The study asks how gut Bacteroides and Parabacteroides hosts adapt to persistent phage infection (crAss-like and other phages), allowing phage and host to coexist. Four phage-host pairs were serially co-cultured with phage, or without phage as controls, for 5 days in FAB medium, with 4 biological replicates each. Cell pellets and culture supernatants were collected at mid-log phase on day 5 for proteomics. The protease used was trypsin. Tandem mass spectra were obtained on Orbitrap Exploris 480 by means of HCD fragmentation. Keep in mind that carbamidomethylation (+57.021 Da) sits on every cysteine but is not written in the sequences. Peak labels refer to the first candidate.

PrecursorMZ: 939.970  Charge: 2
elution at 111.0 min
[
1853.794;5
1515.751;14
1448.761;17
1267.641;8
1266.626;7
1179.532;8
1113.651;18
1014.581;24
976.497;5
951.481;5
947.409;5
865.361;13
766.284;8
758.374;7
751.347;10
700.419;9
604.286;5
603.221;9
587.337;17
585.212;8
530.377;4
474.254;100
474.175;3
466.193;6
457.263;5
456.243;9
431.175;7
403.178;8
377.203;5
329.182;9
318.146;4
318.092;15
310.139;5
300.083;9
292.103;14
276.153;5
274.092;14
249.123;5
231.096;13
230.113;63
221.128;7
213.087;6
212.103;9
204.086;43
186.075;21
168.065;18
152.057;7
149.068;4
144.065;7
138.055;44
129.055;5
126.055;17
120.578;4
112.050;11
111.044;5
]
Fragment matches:
276.153  y2 +EK
377.203  y3 +T
474.254  y4 +P
587.337  y5 +I
700.419  y6 +L
1014.581  y9 +SQV
1113.651  y10 +V
1448.761  y13 +GDY
318.092  b3 +N(+0.98)SD
431.175  b4 +L
603.221  b6 +GD
766.284  b7 +Y
865.361  b8 +V
456.243  y4-H2O
300.083  b3-H2O
585.212  b6-H2O
403.178  a4
Peptide: N(+0.98)SDLGDYVSQVLIPTEK, probability 0.98
Formula: C82H131N19O31
Intensity explained: 39%
Cleavages seen: 10 of 16
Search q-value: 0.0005
Protein's organism: Bacteroides intestinalis
Measured neutral mass: 1877.925 Da
Order taken from the database: N1-D3, G5-D6, S9-V11, E16-K17